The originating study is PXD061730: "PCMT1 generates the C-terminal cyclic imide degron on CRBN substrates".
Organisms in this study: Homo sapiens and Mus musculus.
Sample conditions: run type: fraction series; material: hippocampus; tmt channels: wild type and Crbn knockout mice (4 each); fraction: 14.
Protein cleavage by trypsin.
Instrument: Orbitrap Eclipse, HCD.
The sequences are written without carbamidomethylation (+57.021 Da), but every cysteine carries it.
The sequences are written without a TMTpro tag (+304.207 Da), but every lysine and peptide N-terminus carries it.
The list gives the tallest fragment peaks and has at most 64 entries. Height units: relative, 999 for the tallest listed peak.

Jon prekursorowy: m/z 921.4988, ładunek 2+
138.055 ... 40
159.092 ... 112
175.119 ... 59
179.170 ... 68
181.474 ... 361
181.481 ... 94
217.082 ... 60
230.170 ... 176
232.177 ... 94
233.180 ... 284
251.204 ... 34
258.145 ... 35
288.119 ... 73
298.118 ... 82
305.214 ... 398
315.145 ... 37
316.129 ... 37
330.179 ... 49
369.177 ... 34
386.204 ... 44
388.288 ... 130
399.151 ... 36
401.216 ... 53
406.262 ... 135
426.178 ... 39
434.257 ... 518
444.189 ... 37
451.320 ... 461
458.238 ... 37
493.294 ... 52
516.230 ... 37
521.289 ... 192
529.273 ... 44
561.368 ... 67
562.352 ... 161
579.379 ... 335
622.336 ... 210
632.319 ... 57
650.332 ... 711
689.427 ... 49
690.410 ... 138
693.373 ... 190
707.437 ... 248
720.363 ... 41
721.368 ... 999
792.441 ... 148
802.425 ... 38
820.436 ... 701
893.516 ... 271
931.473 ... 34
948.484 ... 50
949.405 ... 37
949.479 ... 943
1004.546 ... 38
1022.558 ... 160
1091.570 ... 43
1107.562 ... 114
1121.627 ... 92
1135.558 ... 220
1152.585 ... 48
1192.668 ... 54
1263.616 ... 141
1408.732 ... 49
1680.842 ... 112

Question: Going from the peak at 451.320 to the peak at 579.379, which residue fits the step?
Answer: The spacing of 128.059 matches glutamine (Q), whose residue mass is 128.059.

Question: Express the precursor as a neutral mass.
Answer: From (m/z − 1.00728) × 2 we get 1840.983 Da.

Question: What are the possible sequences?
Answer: ESEAVEWQQK [near certain]

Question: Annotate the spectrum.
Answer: 721.368 b4, 949.479 b6, 650.332 b3, 820.436 b5, 434.257 b1, 451.320 y1, 305.214 tag ion, 579.379 y2, 893.516 y4, 707.437 y3, 1135.558 b7, 622.336 a3, 521.289 b2, 693.373 a4, 562.352 y2-NH3, 1022.558 y5, 792.441 a5, 1263.616 b8, 690.410 y3-NH3, 406.262 a1, 1107.562 a7, 159.092 imm(W), 1121.627 y6, 298.118 internal-EW-H2O, 288.119 internal-SEA, 561.368 y2-H2O, 217.082 internal-SE, 632.319 b3-H2O, 1192.668 y7, 493.294 a2, 689.427 y3-H2O, 1408.732 y9, 426.178 internal-EWQ-H2O, 802.425 b5-H2O, 1004.546 y5-H2O, 315.145 internal-WQ, 316.129 internal-EW, 444.189 internal-EWQ, 931.473 b6-H2O

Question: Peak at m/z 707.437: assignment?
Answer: The peak at m/z 707.437 belongs to y3, i.e. the last 3 residues (QQK), charge 1+.